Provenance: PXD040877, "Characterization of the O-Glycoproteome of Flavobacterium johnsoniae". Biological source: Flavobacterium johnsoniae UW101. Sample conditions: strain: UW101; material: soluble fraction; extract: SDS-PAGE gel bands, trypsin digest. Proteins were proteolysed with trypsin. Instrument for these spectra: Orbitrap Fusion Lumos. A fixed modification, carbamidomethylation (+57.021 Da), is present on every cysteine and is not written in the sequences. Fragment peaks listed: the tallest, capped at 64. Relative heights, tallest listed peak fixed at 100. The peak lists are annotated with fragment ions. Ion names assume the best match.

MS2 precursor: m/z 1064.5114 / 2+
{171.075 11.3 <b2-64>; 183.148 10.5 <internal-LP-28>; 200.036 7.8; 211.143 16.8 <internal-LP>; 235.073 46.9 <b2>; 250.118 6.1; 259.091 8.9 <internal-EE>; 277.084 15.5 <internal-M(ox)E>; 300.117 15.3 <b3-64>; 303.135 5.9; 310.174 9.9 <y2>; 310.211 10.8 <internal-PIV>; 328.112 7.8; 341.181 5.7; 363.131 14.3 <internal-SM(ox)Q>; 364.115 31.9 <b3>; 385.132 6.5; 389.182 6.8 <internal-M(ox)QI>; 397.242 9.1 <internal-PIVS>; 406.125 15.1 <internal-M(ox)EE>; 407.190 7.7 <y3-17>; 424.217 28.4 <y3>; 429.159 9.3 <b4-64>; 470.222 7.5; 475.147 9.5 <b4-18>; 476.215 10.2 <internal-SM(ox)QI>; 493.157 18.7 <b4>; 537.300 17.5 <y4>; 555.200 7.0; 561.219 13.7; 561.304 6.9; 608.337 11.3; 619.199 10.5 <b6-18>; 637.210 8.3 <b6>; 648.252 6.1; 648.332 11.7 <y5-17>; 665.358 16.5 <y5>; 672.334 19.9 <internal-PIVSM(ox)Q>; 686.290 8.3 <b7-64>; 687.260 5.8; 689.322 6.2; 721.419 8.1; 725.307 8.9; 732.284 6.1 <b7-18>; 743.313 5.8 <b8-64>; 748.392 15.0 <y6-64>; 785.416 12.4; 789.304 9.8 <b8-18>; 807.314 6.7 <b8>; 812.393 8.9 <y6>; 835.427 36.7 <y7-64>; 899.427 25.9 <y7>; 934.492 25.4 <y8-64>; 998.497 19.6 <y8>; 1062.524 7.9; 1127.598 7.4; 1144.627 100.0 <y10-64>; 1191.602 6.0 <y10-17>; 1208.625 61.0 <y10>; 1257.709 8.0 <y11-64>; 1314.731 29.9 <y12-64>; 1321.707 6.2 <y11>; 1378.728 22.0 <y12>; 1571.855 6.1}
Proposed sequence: SM(ox)EESGIGLPIVSM(ox)QINYK [very high]
Modified residues: oxidation on M2 and oxidation on M14 | Chemical formula: C91H150N22O32S2 | Backbone bonds with an ion: 14 of 18 | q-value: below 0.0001 | Protein: Thioesterase superfamily protein (Fjoh_0004, A5FP27) | Organism: Flavobacterium johnsoniae | Observed mass: 2127.008 Da | Order taken from the database: S1-M2, S5-G6, P10-I11, Y18-K19